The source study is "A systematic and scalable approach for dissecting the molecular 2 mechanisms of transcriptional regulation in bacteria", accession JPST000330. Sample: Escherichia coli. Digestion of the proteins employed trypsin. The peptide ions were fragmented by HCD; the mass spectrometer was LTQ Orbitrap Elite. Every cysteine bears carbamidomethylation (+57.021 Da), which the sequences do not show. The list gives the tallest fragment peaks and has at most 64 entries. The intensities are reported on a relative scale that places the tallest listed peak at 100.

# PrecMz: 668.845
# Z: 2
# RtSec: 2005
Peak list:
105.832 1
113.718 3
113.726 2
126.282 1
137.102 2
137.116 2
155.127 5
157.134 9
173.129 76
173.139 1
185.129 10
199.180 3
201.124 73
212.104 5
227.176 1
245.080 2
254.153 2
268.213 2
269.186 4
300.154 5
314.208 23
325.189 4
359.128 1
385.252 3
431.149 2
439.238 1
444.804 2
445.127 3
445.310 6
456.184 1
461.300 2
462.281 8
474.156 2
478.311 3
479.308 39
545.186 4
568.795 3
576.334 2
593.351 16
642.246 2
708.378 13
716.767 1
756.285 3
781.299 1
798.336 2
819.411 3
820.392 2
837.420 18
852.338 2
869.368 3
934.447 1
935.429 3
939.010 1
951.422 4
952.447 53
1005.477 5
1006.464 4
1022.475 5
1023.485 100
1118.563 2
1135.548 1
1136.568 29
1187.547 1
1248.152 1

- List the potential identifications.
  SLIADEDNPNLK[Label:13C(6)15N(2)]
Chance of being right: 0.99

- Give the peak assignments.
  y1-H2O (137.116); y1 (155.127); internal IA-CO (157.134); a2 (173.129); internal IA (185.129); internal LI-CO (199.180); b2 (201.124); internal NP (212.104); internal LI (227.176); internal DE (245.080); y2 (268.213); internal IAD (300.154); b3 (314.208); internal PNL (325.189); y4-H2O (461.300); y4-NH3 (462.281); y4 (479.308); y5 (593.351); y6 (708.378); y7-H2O (819.411); y7-NH3 (820.392); y7 (837.420); y8-NH3 (935.429); y8 (952.447); y9-H2O (1005.477); y9-NH3 (1006.464); y9 (1023.485); y10-H2O (1118.563); y10 (1136.568)

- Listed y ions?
  y1, y2, y4, y5, y6, y7, y8, y9 and y10.

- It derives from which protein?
  Iron-sulfur cluster insertion protein ErpA (erpA, P0ACC5), residues 21 to 32.